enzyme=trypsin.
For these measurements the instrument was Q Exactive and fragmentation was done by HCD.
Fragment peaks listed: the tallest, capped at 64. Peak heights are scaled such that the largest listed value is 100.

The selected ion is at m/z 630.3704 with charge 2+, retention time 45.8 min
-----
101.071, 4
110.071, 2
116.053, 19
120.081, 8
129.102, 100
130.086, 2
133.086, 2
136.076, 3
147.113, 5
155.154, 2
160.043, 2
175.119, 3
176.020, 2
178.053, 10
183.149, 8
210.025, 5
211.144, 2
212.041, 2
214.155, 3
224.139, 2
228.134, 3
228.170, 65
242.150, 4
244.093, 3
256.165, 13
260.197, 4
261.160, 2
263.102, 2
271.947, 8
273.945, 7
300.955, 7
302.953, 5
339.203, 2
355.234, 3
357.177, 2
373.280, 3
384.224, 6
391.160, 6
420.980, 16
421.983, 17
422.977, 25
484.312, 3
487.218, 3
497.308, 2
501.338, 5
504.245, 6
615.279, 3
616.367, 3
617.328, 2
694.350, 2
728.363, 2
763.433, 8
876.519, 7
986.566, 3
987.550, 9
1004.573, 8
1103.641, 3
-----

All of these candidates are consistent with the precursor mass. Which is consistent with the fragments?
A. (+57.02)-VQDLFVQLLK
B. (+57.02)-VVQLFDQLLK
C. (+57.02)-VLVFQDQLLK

The answer is B, (+57.02)-VVQLFDQLLK.

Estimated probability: 0.85
Labelled peaks:
  101.071 imm Q
  120.081 imm F
  129.102 a1
  130.086 y1-NH3
  147.113 y1
  214.155 internal QL-CO
  228.134 internal VQ
  228.170 a2
  242.150 internal QL
  244.093 internal DQ
  256.165 b2
  260.197 y2
  261.160 internal LF
  263.102 internal FD
  355.234 internal QLL
  357.177 internal DQL
  373.280 y3
  384.224 b3
  391.160 internal FDQ
  484.312 y4-NH3
  497.308 b4
  501.338 y4
  504.245 internal QLFD
  616.367 y5
  763.433 y6
  876.519 y7
  986.566 y8-H2O
  987.550 y8-NH3
  1004.573 y8
  1103.641 y9